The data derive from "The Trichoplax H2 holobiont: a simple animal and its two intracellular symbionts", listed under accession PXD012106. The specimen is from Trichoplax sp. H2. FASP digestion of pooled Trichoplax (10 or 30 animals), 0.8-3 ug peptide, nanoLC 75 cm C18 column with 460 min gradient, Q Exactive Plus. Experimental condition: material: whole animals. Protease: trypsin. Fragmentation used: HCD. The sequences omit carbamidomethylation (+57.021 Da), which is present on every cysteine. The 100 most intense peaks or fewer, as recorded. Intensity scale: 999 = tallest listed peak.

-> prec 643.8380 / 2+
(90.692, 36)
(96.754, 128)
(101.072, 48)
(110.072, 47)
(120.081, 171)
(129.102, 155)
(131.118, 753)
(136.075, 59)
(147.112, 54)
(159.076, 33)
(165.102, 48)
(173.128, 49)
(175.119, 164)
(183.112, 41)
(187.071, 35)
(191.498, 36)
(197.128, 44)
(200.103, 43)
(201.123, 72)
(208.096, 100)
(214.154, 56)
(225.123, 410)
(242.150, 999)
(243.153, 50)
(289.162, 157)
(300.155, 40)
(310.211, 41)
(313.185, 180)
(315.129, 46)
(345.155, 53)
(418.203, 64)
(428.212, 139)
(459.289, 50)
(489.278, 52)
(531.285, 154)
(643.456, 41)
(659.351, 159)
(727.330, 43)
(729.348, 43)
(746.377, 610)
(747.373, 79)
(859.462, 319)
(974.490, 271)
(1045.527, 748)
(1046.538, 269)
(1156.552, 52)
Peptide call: LQADISQLENR
Est. probability: 0.99
Modifications: none | Precursor mass error: -0.9 ppm | Share of listed intensity explained: 73% | Bond coverage: 9 of 10 | From protein: Leucine zipper transcription factor-like protein 1 (TRIADDRAFT_53552, B3RPI2)
Annotation:
m/z 242.150: b2+
m/z 1045.527: y9+
m/z 746.377: y6+
m/z 225.123: b2-NH3+
m/z 859.462: y7+
m/z 974.490: y8+
m/z 1046.538: y9+ isotope
m/z 313.185: b3+
m/z 175.119: y1+
m/z 659.351: y5+
m/z 289.162: y2+
m/z 531.285: y4+
m/z 428.212: b4+
m/z 201.123: internal IS
m/z 418.203: y3+
m/z 214.154: a2+
m/z 1156.552: y10-NH3+
m/z 243.153: b2+ isotope
m/z 173.128: internal IS-CO
m/z 101.072: imm Q
m/z 315.129: internal QAD
m/z 729.348: y6-NH3+
m/z 200.103: internal QA
m/z 183.112: internal IS-H2O
m/z 300.155: internal ADI
m/z 187.071: internal AD
m/z 159.076: internal AD-CO